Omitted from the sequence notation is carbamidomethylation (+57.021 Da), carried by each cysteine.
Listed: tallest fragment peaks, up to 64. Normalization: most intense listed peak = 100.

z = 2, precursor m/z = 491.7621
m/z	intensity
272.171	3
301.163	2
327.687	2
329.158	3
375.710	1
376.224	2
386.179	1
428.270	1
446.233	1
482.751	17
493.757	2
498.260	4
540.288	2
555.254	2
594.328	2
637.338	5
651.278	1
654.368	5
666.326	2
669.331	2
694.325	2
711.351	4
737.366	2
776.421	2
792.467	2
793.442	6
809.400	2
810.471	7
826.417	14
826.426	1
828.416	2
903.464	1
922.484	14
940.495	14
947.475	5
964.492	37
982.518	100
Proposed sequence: GDRPERPR (confidence 98%)
Modified residues: none
Chemical formula: C39H67N17O13
Calculated mass: 981.5104 Da
Mass error: -0.8 ppm
Matched intensity: 58%
From protein: Small ribosomal subunit protein bS6 (rpsF, B8GVN6)
Position in protein: 110-117
Species: Caulobacter vibrioides
Order not shown by the fragments: G1-D2, P4-E5, P7-R8
Labelled peaks: p 982.518; p-H2O++ 482.751; y6 810.471; y6-NH3 793.442; y5-NH3 637.338; y5 654.368; b6 711.351; b3 329.158; y2 272.171; y6-H2O 792.467; b6-NH3 694.325; b5 555.254; y5++ 327.687; y4-NH3 540.288; a3 301.163; y3 428.270

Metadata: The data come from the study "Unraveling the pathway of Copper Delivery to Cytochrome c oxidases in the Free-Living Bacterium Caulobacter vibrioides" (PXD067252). Taxonomy: Caulobacter vibrioides NA1000. Conditions of this sample: strain: NA1000; material: whole cells. Proteins were subjected to digestion with trypsin. Instrument | timsTOF Pro.